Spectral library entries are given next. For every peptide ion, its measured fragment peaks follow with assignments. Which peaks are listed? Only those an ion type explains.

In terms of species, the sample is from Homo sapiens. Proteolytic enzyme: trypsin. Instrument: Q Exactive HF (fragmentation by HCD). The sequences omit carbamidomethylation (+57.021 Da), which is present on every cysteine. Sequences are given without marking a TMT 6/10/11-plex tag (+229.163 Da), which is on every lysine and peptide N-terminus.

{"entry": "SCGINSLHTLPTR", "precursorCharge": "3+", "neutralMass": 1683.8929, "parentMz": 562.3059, "mzs": [110.072, 112.087, 158.092, 171.113, 175.119, 199.108, 221.103, 230.170, 239.114, 251.150, 259.140, 289.207, 317.201, 338.182, 353.703, 356.193, 362.708, 373.219, 477.233, 486.304, 506.260, 534.255, 587.352, 619.345, 647.339, 706.399, 724.410, 733.387, 761.382, 820.420, 830.404, 837.494, 848.414, 933.504, 961.500, 1038.569], "intensities": [999, 41, 88, 49, 320, 50, 52, 491, 89, 32, 41, 35, 64, 39, 60, 183, 36, 163, 80, 132, 48, 329, 328, 151, 205, 45, 218, 32, 277, 113, 100, 43, 210, 51, 90, 35], "label": ["Imm-H", "Imm-R-NH3", "y1-NH3+", "int(GI)", "y1+", "int(PT)", "int(HT-H2O)", "intact tag", "int(HT)", "int(LH)", "y2-NH3+", "a1+", "b1+", "int(SLH)", "y6-H2O++", "y3-NH3+", "y6++", "y3+", "b2+", "y4+", "a3+", "b3+", "y5+", "a4+", "b4+", "y6-H2O+", "y6+", "a5+", "b5+", "a6+", "b6-H2O+", "y7+", "b6+", "a7+", "b7+", "y9+"]}
Estimated confidence: very strong

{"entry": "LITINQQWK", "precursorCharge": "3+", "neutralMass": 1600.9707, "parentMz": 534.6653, "mzs": [159.092, 228.134, 230.170, 243.109, 273.168, 315.259, 343.254, 359.249, 376.276, 428.343, 456.338, 529.392, 539.376, 545.328, 557.386, 562.355, 642.475, 652.460, 670.470, 673.387, 690.413, 756.518, 784.513, 801.445, 912.570], "intensities": [297, 32, 734, 56, 67, 218, 640, 29, 927, 99, 654, 76, 400, 26, 999, 675, 71, 123, 197, 118, 79, 33, 129, 54, 34], "label": ["Imm-W", "int(IN)", "intact tag", "int(NQ)", "y2-NH3++", "a1+", "b1+", "y1-NH3+", "y1+", "a2+", "b2+", "a3+", "b3-H2O+", "y2-NH3+", "b3+", "y2+", "a4+", "b4-H2O+", "b4+", "y3-NH3+", "y3+", "a5+", "b5+", "y4-NH3+", "b6+"]}
Estimated confidence: very strong

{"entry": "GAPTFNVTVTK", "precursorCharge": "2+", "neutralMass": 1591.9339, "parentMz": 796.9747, "mzs": [120.081, 230.170, 259.196, 287.192, 330.234, 358.229, 376.276, 460.219, 477.324, 528.335, 556.329, 559.288, 576.392, 675.401, 677.440, 703.396, 776.508, 789.447, 817.440, 888.516, 890.551, 916.507, 999.549, 1017.556, 1235.720], "intensities": [143, 999, 79, 359, 371, 295, 335, 63, 248, 44, 113, 48, 101, 76, 225, 79, 67, 63, 289, 51, 67, 84, 46, 101, 79], "label": ["Imm-F", "intact tag", "a1+", "b1+", "a2+", "b2+", "y1+", "int(PTFN)", "y2+", "a4+", "b4+", "int(PTFNV)", "y3+", "a5+", "y4+", "b5+", "y5+", "a6+", "b6+", "a7+", "y6+", "b7+", "b8-H2O+", "b8+", "y9+"]}
Estimated confidence: very strong